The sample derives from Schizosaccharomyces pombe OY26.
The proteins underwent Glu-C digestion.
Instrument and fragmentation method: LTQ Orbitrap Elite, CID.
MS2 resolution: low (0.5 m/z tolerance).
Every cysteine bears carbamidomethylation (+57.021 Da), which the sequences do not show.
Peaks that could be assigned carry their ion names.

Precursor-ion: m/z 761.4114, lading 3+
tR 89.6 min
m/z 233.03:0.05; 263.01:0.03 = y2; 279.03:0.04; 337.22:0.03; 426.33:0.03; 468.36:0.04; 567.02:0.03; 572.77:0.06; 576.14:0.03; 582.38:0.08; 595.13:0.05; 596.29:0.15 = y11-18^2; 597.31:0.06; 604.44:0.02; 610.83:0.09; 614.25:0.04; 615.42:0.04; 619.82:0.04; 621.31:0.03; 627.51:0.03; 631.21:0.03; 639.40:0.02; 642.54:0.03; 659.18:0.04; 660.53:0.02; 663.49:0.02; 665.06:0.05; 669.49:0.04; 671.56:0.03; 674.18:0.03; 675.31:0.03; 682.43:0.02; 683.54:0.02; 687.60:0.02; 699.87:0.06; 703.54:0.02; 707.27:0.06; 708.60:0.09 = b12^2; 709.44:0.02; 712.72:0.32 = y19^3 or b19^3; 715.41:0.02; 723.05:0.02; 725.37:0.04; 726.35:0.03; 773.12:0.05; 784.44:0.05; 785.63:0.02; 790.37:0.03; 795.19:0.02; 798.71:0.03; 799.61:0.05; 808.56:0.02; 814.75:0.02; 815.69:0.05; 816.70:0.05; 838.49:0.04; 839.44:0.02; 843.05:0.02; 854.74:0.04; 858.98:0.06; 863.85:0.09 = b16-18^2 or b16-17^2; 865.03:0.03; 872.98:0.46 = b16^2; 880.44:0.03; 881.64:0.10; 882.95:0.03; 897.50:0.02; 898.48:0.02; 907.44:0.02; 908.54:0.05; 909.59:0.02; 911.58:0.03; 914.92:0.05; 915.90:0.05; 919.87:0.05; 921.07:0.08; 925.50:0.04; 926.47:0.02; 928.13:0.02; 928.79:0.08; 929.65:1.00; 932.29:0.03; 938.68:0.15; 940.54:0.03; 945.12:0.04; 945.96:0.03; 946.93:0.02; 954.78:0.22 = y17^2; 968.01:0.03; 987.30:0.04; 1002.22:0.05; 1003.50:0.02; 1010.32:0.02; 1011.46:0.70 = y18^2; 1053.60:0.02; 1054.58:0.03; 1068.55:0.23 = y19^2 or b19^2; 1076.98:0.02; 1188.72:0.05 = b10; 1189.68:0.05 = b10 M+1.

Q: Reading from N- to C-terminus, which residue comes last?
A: It is glutamate (E).

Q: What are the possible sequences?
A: FLIALRKACDKVGASLIYDE
Confidence: 99%

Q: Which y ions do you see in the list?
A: y2, y17 and y18.

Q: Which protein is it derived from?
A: Probable acetylornithine aminotransferase, mitochondrial (arg1, O74548), residues 245 to 264.

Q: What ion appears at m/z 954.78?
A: m/z 954.78 is labelled y17^2, which refers to the last 17 residues (ALRKACDKVGASLIYDE), charge 2+.